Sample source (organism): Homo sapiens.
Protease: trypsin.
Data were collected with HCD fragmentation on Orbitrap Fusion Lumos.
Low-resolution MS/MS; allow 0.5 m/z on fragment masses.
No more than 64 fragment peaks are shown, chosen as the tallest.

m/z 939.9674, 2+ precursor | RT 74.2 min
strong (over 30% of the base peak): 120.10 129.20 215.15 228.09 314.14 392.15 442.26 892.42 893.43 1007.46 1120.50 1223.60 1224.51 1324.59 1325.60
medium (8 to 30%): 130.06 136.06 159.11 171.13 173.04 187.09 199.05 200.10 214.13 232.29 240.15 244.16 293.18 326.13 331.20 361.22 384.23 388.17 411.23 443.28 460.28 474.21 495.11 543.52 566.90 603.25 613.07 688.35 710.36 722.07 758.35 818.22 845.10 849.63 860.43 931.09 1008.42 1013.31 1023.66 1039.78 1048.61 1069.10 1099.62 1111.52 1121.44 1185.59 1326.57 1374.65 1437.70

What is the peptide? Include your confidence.
DVVQITCLDGFEVVEGR
Chance of being right: 99%

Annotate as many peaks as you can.
120.10 is imm F, 187.09 is a2, 214.13 is y2-H2O, 215.15 is b2, 314.14 is b3, 361.22 is y3, 442.26 is b4, 460.28 is y4, 688.35 is y6, 892.42 is y8, 893.43 is y8 isotope, 931.09 is prec-H2O 2+, 1007.46 is y9, 1008.42 is y9 isotope, 1120.50 is y10, 1121.44 is y10 isotope, 1223.60 is y11, 1224.51 is y11 isotope, 1324.59 is y12, 1325.60 is y12 isotope, 1437.70 is y13

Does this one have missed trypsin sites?
Zero.